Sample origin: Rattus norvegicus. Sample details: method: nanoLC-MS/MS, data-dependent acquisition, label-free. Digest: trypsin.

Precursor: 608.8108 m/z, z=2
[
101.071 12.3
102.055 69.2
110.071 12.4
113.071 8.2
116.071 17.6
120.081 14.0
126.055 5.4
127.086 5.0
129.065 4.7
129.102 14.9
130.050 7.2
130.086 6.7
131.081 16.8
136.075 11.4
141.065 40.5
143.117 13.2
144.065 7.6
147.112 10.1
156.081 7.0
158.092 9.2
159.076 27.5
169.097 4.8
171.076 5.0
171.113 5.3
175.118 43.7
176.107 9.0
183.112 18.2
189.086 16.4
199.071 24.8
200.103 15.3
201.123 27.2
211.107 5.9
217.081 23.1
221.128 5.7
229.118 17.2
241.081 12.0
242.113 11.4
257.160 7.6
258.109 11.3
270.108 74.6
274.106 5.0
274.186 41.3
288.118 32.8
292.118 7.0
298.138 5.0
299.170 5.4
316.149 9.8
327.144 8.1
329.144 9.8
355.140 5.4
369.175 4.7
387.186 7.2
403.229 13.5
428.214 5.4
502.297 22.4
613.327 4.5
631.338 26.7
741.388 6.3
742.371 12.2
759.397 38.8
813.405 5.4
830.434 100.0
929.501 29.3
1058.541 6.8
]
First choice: ASEVAQEVEVR, almost certain, 99%
Elemental formula: C50H85N15O20
Monoisotopic mass: 1215.6095 Da
Intensity explained: 79%
Backbone bonds with an ion: 9 of 10
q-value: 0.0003
Neutral mass: 1215.607 Da
Stretches of unproven order: A1-S2
Interpreted peaks: 101.071 is immonium Q, 102.055 is immonium E, 131.081 is a2, 141.065 is b2-H2O, 143.117 is VA-CO internal, 158.092 is y1-NH3, 159.076 is b2, 171.113 is VA internal, 175.118 is y1, 189.086 is SE-CO internal, 199.071 is SE-H2O internal, 200.103 is AQ internal, 201.123 is EV-CO internal, 211.107 is EV-H2O internal, 217.081 is SE internal, 229.118 is EV internal, 257.160 is y2-NH3, 258.109 is QE internal, 270.108 is b3-H2O, 274.186 is y2, 288.118 is b3, 298.138 is SEV-H2O internal, 299.170 is VAQ internal, 316.149 is SEV internal, 329.144 is AQE internal, 369.175 is b4-H2O, 387.186 is b4, 403.229 is y3, 428.214 is EVAQ internal, 502.297 is y4, 613.327 is y5-H2O, 631.338 is y5, 741.388 is y6-H2O, 742.371 is y6-NH3, 759.397 is y6, 813.405 is y7-NH3, 830.434 is y7, 929.501 is y8, 1058.541 is y9